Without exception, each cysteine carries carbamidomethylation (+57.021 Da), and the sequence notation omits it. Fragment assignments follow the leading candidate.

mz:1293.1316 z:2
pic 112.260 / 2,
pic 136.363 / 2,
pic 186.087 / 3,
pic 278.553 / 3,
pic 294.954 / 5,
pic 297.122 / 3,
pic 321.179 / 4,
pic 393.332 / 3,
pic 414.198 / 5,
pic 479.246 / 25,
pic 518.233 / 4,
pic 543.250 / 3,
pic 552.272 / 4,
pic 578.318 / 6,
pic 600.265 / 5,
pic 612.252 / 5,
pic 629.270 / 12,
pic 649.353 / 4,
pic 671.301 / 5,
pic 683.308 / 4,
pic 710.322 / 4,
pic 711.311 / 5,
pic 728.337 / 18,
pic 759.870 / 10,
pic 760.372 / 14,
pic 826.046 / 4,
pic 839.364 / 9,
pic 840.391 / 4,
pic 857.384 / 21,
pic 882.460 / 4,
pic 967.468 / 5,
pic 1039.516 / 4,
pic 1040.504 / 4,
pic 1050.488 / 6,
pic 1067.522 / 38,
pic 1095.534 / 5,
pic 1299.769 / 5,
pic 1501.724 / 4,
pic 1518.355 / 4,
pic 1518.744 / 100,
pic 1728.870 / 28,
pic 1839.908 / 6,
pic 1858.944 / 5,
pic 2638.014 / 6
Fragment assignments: int GQ at 186.087, y3 at 321.179, int EGQV at 414.198, y5 at 479.246, y6 at 578.318, b6-NH3 at 612.252, b6 at 629.270, y7 at 649.353, b7-H2O at 710.322, b7-NH3 at 711.311, b7 at 728.337, y16^2+ at 759.870, y16^2+ 13C at 760.372, b8-H2O at 839.364, b8 at 857.384, y11 at 967.468, b10-NH3 at 1050.488, b10 at 1067.522, y12 at 1095.534, y16-NH3 at 1501.724, y16 at 1518.744, y18 at 1728.870, y19-H2O at 1839.908
Candidates:
- AWGEGQVEPLPPTQQSSGSAVGTSSK	0.90
Chemical formula: C110H173N31O41
Error: +3.1 ppm
Bonds covered: 10 of 25
Species: Homo sapiens
Order not shown by the fragments: A1-Q6, P9-L10, P11-Q14, S16-S19, G22-T23, S24-K26

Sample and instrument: The sample was taken from Homo sapiens. Fragmentation was carried out by HCD.